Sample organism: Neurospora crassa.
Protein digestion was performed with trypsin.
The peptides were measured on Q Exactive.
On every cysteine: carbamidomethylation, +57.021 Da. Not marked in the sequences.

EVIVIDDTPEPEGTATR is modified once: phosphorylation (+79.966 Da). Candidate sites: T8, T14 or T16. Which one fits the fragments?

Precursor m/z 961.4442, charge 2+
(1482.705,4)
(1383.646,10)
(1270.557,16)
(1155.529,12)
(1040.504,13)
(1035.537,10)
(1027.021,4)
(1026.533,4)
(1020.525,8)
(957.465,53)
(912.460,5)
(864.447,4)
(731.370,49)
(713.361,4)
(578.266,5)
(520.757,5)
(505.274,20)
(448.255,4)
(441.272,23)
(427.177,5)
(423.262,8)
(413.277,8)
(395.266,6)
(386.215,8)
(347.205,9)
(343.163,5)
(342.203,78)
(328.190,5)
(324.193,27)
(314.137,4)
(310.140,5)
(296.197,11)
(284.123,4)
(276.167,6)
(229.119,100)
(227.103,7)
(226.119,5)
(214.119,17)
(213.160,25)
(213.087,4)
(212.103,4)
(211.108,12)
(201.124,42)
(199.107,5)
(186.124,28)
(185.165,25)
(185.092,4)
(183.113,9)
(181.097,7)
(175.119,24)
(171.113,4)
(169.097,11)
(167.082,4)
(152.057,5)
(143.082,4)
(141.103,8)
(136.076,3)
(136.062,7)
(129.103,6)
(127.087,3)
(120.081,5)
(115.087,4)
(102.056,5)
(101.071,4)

The position is T8, as in EVIVIDDT[Phospho]PEPEGTATR. Judged by y5 at 505.274, y7 at 731.370 and y9 at 957.465, the fit is to T8 and not to T14. Ion evidence (y5 at 505.274, y7 at 731.370 and y9 at 957.465) fits T8, not T16.

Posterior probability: 99%
Fragment ions: b2 (229.119), b3 (342.203), y9 (957.465), y7 (731.370), a2 (201.124), b3-H2O (324.193), VI-CO internal (185.165), VI internal (213.160), y1 (175.119), b4 (441.272), y5 (505.274), b11-H2O (1270.557), y10-H3PO4 (1040.504), b2-H2O (211.108), y11-H3PO4 (1155.529), y13-H3PO4 (1383.646), y3 (347.205), b4-H2O (423.262), a4 (413.277), PE internal (227.103), y2 (276.167), a1 (102.056), y10-H3PO4^2 (520.757), VID internal (328.190), PE-CO internal (199.107), y11-H3PO4^2 (578.266), precursor-H3PO4^2 (912.460), y14-H3PO4 (1482.705), PEG internal (284.123), y4 (448.255), y7-H2O (713.361)